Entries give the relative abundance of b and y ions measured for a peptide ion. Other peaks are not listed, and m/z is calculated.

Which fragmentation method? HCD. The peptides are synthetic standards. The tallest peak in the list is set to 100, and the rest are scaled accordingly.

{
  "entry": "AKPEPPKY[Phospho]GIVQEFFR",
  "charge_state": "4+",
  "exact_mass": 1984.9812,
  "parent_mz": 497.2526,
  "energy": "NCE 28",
  "mz": [175.119, 200.139, 235.132, 322.187, 363.682, 426.235, 469.256, 524.747, 581.289, 598.298, 630.823, 726.357, 780.884, 1048.486],
  "y": [22, 33, 6, 26, 7, 29, 71, 20, 65, 100, 21, 60, 27, 7],
  "label": ["y1", "b2", "y3++", "y2", "y5++", "b4", "y3", "b9++", "b10++", "y4", "b11++", "y5", "y12++", "b9"]
}

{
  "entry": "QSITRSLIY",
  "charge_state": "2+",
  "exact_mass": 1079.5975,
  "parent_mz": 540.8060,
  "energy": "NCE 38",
  "mz": [182.081, 216.098, 295.165, 329.182, 337.185, 393.727, 450.269, 586.331, 651.382, 673.363, 752.430, 786.447, 865.514, 899.531, 952.546],
  "y": [100, 15, 24, 4, 4, 4, 18, 8, 15, 28, 70, 53, 77, 15, 54],
  "label": ["y1", "b2", "y2", "b3", "b6++", "b7++", "b8++", "b5", "y5", "b6", "y6", "b7", "y7", "b8", "y8"]
}

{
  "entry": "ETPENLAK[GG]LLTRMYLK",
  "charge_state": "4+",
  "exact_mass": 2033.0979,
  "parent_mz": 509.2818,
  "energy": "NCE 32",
  "mz": [147.113, 231.098, 260.197, 406.228, 427.257, 462.770, 519.312, 602.010, 612.335, 640.381, 675.900, 732.442, 789.463, 811.449, 853.985, 924.534],
  "y": [36, 17, 17, 11, 17, 17, 64, 100, 13, 34, 59, 19, 50, 14, 39, 16],
  "label": ["y1", "b2", "y2", "y6++", "y9+++", "y7++", "y8++", "y14+++", "b10++", "y9++", "y10++", "y11++", "y12++", "y6", "y13++", "y7"]
}

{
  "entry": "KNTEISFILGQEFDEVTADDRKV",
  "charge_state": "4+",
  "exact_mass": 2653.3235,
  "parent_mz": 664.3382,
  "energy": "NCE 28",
  "mz": [118.086, 402.282, 402.714, 410.714, 452.248, 467.256, 473.235, 517.309, 517.914, 523.798, 574.283, 574.616, 586.320, 612.311, 632.336, 647.817, 673.352, 703.373, 712.339, 776.368, 804.421, 804.879, 820.420, 861.421, 903.489, 917.963, 933.504, 991.497, 1032.532, 1046.588, 1147.559, 1294.627],
  "y": [2, 4, 2, 2, 2, 6, 2, 3, 2, 2, 3, 10, 3, 1, 3, 12, 9, 4, 15, 13, 9, 100, 42, 52, 3, 6, 33, 2, 3, 2, 2, 1],
  "label": ["y1", "y3", "y7++", "b7++", "y8++", "b8++", "b4", "y4", "y13+++", "b9++", "y10++", "y15+++", "b5", "y16+++", "y5", "y11++", "b6", "y6", "y12++", "y13++", "y7", "y14++", "b7", "y15++", "y8", "y16++", "b8", "y17++", "y9", "b9", "y10", "y11"]
}

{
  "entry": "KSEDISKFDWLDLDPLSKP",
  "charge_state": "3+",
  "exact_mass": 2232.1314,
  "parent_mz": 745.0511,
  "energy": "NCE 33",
  "mz": [116.071, 173.092, 216.134, 244.166, 331.198, 345.177, 444.282, 460.204, 525.759, 541.334, 573.288, 618.798, 656.361, 660.320, 675.340, 732.854, 769.445, 788.415, 789.396, 846.909, 884.472, 935.483, 951.978, 1050.510],
  "y": [38, 8, 100, 24, 10, 4, 6, 12, 8, 40, 16, 10, 8, 8, 6, 32, 6, 16, 14, 56, 20, 6, 8, 12],
  "label": ["y1", "b3++", "b2", "y2", "y3", "b3", "y4", "b4", "b9++", "y5", "b5", "b10++", "y6", "b6", "b11++", "b12++", "y7", "b7", "b13++", "b14++", "y8", "b8", "b16++", "b9"]
}

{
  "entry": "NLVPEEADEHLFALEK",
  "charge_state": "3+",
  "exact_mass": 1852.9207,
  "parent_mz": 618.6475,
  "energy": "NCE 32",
  "mz": [147.113, 228.134, 276.155, 327.203, 389.239, 429.248, 460.277, 493.769, 551.282, 586.801, 607.345, 651.322, 715.844, 720.429, 764.370, 813.904, 857.488, 986.531, 1101.557, 1172.595, 1301.637, 1430.680],
  "y": [10, 67, 11, 47, 8, 1, 10, 3, 1, 3, 13, 11, 11, 9, 100, 12, 9, 7, 7, 10, 10, 6],
  "label": ["y1", "b2", "y2", "b3", "y3", "y7++", "y4", "y8++", "y9++", "y10++", "y5", "y11++", "y12++", "y6", "y13++", "y14++", "y7", "y8", "y9", "y10", "y11", "y12"]
}